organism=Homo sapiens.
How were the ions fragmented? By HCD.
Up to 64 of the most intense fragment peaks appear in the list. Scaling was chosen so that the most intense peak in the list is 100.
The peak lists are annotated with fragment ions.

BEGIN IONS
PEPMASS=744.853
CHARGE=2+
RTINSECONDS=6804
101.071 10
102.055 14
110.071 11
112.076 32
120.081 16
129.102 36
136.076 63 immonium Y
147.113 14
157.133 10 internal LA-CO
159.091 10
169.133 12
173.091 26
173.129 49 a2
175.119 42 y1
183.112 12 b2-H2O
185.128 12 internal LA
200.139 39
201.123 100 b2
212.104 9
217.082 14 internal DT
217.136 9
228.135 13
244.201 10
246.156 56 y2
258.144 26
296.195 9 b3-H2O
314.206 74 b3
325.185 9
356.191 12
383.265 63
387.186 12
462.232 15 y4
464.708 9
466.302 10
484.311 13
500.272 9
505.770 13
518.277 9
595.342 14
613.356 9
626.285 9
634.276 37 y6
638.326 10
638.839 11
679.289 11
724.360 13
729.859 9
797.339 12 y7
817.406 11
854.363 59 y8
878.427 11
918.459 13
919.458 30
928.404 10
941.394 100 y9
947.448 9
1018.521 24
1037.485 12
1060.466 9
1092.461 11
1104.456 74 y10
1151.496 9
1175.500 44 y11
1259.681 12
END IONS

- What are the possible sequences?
  SLLAYSGYGDTDAR
Reliability: confident